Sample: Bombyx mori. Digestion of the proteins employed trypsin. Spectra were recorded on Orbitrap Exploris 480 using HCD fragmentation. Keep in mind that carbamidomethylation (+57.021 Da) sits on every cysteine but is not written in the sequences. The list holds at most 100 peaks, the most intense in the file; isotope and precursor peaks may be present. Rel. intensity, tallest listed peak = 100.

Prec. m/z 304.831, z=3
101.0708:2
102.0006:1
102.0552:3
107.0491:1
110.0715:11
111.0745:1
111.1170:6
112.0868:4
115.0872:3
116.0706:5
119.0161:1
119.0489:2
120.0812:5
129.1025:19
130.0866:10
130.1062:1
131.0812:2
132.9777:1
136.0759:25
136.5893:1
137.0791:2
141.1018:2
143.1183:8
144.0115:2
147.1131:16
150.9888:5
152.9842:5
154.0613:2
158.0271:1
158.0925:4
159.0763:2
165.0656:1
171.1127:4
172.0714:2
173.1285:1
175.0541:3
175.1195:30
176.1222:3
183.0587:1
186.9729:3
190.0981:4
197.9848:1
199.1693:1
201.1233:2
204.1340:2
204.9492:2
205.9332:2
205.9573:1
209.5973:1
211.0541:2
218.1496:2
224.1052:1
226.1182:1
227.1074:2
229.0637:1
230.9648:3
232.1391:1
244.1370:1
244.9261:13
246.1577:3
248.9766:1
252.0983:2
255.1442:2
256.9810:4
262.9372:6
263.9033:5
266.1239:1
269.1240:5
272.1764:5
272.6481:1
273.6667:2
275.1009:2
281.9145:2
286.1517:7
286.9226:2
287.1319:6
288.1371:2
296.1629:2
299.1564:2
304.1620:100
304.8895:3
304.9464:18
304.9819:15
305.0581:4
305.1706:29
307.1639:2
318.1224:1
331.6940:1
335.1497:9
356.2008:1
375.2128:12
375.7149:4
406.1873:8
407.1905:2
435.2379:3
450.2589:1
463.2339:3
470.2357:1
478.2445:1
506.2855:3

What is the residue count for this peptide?
A total of 7 residues.

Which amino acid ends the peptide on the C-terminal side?
Arginine (R)

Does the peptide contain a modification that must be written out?
No, there is none to report.

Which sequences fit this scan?
YSRPHPR
Probability correct: 0.99

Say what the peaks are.
175.1195 y1 +R, 272.1764 y2 +P, 136.5893 y2 2+, 506.2855 y4 +PH, 331.6940 y5 2+ +R, 375.2128 y6 2+ +S, 158.0925 y1-NH3, 255.1442 y2-NH3, 299.1564 precursor-NH3 3+, 110.0715 imm. H, 112.0868 imm. R-NH3, 136.0759 imm. Y, 111.0745 imm. H isotope, 137.0791 imm. Y isotope, 176.1222 y1 isotope, 375.7149 y6 2+ isotope

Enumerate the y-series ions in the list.
y1, y2, y4, y5 and y6.